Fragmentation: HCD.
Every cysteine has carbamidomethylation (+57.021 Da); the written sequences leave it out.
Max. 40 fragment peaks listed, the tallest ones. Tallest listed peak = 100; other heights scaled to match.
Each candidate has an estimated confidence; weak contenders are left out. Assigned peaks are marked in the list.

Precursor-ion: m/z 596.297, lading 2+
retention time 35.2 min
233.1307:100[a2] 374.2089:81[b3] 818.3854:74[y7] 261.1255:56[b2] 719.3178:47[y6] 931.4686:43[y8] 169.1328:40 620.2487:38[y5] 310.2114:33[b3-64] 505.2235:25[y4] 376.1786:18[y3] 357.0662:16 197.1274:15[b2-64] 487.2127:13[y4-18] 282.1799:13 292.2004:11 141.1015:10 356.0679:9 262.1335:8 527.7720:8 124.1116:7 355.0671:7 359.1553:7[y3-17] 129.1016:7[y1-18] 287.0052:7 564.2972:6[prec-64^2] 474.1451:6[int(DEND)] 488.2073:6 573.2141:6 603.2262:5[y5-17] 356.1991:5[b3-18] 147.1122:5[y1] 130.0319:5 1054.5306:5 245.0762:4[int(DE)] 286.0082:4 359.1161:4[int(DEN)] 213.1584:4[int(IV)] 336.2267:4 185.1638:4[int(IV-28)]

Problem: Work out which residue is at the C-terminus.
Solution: It is lysine (K).

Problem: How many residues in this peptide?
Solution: It has 10 residues.

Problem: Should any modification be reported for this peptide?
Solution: Yes. Mods: oxidation on M1.

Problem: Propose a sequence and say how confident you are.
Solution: M(+15.99)LIVVDENDK (99%)

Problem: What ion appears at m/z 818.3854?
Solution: m/z: 818.3854 | Ion: y7 | Description: the last 7 residues (VVDENDK), charge 1+